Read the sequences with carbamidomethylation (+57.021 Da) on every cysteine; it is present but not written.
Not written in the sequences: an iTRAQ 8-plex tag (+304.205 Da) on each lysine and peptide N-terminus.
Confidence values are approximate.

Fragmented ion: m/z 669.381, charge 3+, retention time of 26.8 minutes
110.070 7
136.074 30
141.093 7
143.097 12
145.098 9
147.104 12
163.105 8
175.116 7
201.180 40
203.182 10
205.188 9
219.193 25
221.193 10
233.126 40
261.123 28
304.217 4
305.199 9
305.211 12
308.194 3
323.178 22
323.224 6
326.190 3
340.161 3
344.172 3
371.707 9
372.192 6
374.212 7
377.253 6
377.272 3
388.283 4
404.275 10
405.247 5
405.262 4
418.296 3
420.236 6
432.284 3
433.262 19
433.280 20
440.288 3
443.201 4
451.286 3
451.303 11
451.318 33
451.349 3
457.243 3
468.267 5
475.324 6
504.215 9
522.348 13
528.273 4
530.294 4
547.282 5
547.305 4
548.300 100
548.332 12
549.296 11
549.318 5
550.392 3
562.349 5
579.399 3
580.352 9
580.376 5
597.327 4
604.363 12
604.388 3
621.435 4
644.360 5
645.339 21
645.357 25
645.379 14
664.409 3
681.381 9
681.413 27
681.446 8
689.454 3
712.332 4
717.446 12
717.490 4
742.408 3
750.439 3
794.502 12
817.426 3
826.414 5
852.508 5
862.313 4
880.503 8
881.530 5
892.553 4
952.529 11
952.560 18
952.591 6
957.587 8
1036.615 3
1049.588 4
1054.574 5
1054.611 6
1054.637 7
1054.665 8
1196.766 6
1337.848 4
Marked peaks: 136.074 (Imm-Y) | 305.211 (cleaved tag) | 374.212 (int LPY) | 433.280 (b1+) | 451.318 (y1+) | 530.294 (b2-H2O+) | 548.300 (b2+) | 562.349 (y2-H2O+) | 580.352 (y2+) | 645.357 (b3+) | 681.413 (y3+) | 742.408 (b4+) | 794.502 (y4+) | 952.529 (b6+) | 1036.615 (y6-H2O+) | 1049.588 (b7+) | 1054.611 (y6+)
Putative peptide: QDPPPLPYLTEK
P(correct): 0.99
Alternative assignments: nothing close
Modifications: only the fixed ones; Elemental formula: C79[13C]14H148N20[15N]2O26; Explained intensity: 32%; Bond coverage: 10 of 11; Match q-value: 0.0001; Observed mass: 2005.121 Da; Residues whose order the peaks leave open: P5-L6

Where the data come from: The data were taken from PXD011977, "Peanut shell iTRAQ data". The sample originates from Arachis hypogaea. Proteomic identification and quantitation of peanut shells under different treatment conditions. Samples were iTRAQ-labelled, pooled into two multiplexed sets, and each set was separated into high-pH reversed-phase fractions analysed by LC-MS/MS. Experimental condition: run type: fraction series; material: shell; extract: high-pH reversed-phase peptide fraction; itraq channels: mixed treatment conditions. The peptides come from proteins digested with trypsin. The measurements were made on TripleTOF 5600.